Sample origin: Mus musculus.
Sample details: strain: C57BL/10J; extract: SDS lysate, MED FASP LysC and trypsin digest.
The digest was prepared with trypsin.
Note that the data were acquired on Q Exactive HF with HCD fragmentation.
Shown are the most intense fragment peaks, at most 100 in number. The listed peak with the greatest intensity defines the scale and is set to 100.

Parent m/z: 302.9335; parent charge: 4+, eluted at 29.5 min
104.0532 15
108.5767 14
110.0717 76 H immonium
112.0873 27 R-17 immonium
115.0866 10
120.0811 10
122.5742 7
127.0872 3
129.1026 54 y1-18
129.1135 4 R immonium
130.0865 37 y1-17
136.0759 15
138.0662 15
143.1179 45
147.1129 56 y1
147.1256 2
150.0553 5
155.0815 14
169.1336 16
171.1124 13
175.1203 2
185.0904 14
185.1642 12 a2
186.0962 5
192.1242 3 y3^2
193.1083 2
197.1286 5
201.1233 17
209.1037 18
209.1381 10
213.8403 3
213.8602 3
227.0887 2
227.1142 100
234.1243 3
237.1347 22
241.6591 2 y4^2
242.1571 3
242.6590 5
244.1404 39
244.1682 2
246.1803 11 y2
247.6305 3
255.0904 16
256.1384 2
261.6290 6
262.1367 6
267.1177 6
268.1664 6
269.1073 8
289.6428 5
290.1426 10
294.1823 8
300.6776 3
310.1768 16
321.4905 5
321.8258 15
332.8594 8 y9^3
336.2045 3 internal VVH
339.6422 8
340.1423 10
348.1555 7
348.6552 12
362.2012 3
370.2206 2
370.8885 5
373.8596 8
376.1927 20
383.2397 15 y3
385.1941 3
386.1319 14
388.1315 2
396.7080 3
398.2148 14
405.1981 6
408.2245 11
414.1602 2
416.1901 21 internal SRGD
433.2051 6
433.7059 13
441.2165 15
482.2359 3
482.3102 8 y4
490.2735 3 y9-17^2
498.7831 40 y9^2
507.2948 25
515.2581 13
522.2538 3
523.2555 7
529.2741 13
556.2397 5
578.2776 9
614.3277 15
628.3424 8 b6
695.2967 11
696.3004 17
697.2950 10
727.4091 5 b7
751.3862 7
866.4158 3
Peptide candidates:
#1 VLSRGDVVHVK | 0.99
Modifications: none; Elemental formula: C53H93N17O15; Monoisotopic mass: 1207.7037 Da; Bonds covered: 6 of 10; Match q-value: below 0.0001; Protein's organism: Mus musculus; Measured neutral mass: 1207.705 Da